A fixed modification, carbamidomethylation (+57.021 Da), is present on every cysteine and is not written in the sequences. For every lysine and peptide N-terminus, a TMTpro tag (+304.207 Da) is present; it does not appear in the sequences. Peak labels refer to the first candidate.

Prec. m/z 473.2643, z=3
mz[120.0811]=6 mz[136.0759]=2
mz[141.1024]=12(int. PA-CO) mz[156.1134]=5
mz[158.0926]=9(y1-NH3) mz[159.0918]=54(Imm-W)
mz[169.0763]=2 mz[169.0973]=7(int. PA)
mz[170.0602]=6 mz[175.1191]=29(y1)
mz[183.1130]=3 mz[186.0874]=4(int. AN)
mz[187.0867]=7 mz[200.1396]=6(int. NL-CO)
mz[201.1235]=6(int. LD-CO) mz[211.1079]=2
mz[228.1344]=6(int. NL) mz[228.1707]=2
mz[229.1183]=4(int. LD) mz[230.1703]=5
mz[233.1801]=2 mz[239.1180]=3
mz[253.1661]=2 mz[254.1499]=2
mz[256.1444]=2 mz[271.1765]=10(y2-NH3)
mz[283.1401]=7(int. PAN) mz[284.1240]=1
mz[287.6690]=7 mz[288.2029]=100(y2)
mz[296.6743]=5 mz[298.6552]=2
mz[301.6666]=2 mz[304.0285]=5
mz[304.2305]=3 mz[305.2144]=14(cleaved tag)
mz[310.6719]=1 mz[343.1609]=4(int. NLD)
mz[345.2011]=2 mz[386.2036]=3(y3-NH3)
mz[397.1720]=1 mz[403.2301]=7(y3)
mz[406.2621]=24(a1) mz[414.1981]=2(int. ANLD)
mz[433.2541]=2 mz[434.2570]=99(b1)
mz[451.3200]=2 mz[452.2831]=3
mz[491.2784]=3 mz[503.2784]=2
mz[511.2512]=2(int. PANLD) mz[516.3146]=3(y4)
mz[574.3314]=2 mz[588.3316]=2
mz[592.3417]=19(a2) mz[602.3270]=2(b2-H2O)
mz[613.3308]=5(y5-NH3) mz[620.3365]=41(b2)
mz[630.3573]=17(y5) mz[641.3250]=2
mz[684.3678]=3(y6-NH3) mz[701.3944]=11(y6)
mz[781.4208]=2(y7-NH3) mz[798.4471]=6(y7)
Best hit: EWPANLDLR [very strong, 99%]
Formula: C58[13C]7H101N15[15N]2O18
Monoisotopic mass: 1416.7686 Da
Explained intensity: 84%
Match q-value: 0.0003
Organism: Rattus norvegicus

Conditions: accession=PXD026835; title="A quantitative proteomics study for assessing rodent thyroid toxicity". Organism: Rattus norvegicus. Sample details: strain: Wistar (RjHan:WI), male; material: liver; fraction: 1. The protein sample was treated with trypsin for digestion. Instrument: Q Exactive HF; fragmentation: HCD.